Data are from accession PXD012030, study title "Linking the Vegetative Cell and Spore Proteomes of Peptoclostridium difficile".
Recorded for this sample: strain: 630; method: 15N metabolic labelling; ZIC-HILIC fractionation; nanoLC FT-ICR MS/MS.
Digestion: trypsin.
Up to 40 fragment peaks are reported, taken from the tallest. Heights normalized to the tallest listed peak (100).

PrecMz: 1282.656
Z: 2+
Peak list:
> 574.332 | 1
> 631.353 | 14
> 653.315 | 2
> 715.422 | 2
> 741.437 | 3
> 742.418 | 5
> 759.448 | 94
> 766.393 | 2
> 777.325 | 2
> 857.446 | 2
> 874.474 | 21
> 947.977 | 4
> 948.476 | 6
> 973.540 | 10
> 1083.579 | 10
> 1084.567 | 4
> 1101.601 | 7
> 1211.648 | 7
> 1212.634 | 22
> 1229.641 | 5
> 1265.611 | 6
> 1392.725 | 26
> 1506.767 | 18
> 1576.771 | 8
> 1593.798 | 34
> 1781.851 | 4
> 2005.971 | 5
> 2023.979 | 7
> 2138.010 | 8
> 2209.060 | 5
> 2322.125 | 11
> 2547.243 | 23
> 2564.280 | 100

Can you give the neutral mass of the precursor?
The calculation (m/z − 1.00728) × 2 returns 2563.297 Da.

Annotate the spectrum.
2564.280 → precursor
759.448 → y7
1593.798 → y14
1392.725 → y12
1212.634 → y11-NH3
874.474 → y8
1506.767 → y13
631.353 → y6
2322.125 → y21
1083.579 → y10-H2O
973.540 → y9
1576.771 → y14-NH3
2138.010 → y19
2023.979 → y18
1101.601 → y10
1211.648 → y11-H2O
948.476 → y17²⁺ M+1
2005.971 → y18-H2O
742.418 → y7-NH3
2209.060 → y20
947.977 → y17²⁺
1084.567 → y10-NH3
1781.851 → y16
741.437 → y7-H2O
857.446 → y8-NH3
653.315 → b6-NH3
766.393 → b7-NH3
574.332 → y5

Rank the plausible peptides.
- LEIANELGMSNYQQVDKGNLTAR (prob. 0.99)

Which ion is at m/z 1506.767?
m/z 1506.767 is identified as y13, representing the last 13 residues (NYQQVDKGNLTAR), charge 1+.

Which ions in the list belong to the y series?
y5, y6, y7, y8, y9, y10, y12, y13, y14, y16, y17, y18, y19, y20 and y21.

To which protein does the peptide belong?
Small, acid-soluble spore protein alpha (sspA, Q183C2), residues 24 to 46.

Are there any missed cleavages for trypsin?
1, namely after K17.